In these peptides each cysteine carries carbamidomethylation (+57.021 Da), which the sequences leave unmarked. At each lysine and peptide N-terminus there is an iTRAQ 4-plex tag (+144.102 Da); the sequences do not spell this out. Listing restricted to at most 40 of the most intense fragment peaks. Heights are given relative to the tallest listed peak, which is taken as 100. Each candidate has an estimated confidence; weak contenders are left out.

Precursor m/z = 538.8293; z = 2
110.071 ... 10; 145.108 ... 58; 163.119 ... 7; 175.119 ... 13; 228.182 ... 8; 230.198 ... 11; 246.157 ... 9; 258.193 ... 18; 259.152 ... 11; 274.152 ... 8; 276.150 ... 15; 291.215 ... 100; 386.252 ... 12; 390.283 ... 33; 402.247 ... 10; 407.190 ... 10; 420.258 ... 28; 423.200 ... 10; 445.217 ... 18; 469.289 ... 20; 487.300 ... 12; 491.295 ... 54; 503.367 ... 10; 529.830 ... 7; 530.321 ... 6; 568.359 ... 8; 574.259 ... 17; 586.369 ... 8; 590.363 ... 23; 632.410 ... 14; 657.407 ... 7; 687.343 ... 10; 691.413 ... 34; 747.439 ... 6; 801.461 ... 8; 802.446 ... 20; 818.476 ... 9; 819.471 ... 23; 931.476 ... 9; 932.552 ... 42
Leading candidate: LQTVAEK
How sure: 99%
Close rivals: nothing close
Elemental formula: C42[13C]6H85N11[15N]2O14
Intensity explained: 64%
Bond coverage: 6 of 6
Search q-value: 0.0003
Protein: DNA damage-binding protein 1 (Ddb1, Q3U1J4)
Taxon: Mus musculus
Precursor neutral mass: 1075.644 Da
Order not fixed by the main ion series: none
Ion assignments: 291.22 (y1), 420.26 (y2), 491.30 (y3), 590.36 (y4), 691.41 (y5), 819.47 (y6), 258.19 (b1), 386.25 (b2), 487.30 (b3), 586.37 (b4), 657.41 (b5), 402.25 (y2-H2O), 801.46 (y6-H2O), 802.45 (y6-NH3), 469.29 (b3-H2O), 568.36 (b4-H2O), 230.20 (a1), 529.83 (precursor-H2O++), 530.32 (precursor-NH3++), 145.11 (intact tag)

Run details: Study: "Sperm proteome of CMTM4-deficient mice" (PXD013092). Species of origin: Mus musculus. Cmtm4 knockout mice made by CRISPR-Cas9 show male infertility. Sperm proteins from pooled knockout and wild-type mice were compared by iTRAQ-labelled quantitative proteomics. Sample conditions: material: sperm; itraq mix: Cmtm4 knockout and wild type. The digestion used trypsin. Data were collected on Q Exactive.